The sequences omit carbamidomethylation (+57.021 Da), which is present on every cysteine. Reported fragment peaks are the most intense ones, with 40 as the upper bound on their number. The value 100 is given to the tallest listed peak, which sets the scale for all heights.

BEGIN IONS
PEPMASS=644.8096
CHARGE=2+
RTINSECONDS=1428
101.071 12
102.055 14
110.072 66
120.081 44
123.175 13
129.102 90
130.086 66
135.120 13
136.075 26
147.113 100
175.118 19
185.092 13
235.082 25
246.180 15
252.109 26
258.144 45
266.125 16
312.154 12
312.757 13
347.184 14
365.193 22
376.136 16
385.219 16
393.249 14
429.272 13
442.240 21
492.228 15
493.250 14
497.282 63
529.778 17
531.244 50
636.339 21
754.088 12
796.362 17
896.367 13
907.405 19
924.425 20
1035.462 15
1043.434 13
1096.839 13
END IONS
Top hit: LNHQCGADFVK
Confidence: high
Modified residues: only the fixed ones | Formula: C55H85N17O17S | Monoisotopic mass: 1287.6030 Da | Mass error: +1.3 ppm | Share of listed intensity explained: 62% | Cleavages seen: 7 of 10 | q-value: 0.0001 | Protein: Phosphoacetylglucosamine mutase (PGM3, A0A671WXV4) | Residues: 251-261 | Organism: Sparus aurata | Observed mass: 1287.605 Da | Residues the ladder does not order: L1-N2, G6-D8
Labelled peaks: 147.113: y1 | 129.102: y1-18 | 110.072: Imm-H | 130.086: y1-17 | 531.244: y9^2+ | 120.081: Imm-F | 252.109: int. NH | 365.193: b3 | 636.339: y6 | 924.425: y8 | 907.405: y8-17 | 796.362: y7 | 266.125: int. HQ | 246.180: y2 | 347.184: b3-18 | 393.249: y3 | 493.250: b4 | 1043.434: b9 | 896.367: b8 | 101.071: Imm-Q

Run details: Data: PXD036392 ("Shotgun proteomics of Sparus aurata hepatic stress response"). organism=Sparus aurata. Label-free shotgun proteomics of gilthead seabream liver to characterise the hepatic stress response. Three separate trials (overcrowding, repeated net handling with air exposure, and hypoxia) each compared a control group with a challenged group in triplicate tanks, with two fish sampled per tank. Experimental condition: material: liver; trial: net handling; time: 45 days. Peptides were generated by digestion with trypsin. The mass spectrometer used for acquisition was Q Exactive.